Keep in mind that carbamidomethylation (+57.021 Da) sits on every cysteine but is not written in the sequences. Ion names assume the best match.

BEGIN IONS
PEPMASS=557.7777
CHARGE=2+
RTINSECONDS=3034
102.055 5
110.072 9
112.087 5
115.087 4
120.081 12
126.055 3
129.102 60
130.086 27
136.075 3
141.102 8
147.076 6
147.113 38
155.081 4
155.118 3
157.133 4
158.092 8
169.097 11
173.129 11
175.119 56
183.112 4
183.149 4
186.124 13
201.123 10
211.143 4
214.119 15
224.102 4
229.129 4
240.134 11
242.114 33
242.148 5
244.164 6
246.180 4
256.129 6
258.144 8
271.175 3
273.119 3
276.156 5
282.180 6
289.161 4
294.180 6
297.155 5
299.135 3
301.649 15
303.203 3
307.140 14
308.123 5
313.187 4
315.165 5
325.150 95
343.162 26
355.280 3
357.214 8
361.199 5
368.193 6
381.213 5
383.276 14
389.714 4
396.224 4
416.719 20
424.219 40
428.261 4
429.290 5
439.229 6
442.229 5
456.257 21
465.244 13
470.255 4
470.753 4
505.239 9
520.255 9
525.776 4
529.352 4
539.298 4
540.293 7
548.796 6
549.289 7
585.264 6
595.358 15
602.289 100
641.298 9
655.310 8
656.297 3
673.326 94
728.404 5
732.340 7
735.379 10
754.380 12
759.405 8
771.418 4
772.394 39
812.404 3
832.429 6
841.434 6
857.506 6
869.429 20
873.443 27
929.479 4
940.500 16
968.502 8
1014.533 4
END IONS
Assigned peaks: {"Imm-R-NH3": 112.087, "internal AP-CO": 141.102, "internal PG": 155.081, "y1-NH3": 158.092, "internal AP": 169.097, "internal VT-CO": 173.129, "y1": 175.119, "internal VT-H2O": 183.112, "internal VT": 201.123, "a2": 214.119, "b2-H2O": 224.102, "b2": 242.114, "y2-NH3": 273.119, "y6²⁺": 301.649, "a3": 315.165, "b3-H2O": 325.150, "b3": 343.162, "b4-H2O": 424.219, "b4": 442.229, "y5": 505.239, "y6-NH3": 585.264, "y6": 602.289, "y7-H2O": 655.310, "y7-NH3": 656.297, "y7": 673.326, "b8": 754.380, "y8": 772.394, "y9": 873.443}
Hits: {"[+27.9949]-NVTVAPGSADR": 0.90}
Mods: formylation on the N-terminus
Explained intensity: 53%
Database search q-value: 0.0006
Protein match: Solute carrier family 12 member 1 (Slc12a1, P55014)
Precursor neutral mass: 1113.541 Da

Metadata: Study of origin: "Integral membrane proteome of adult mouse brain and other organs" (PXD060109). Biological source: Mus musculus. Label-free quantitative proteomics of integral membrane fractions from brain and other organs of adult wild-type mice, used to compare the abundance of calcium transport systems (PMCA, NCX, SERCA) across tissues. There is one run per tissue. Protease: trypsin.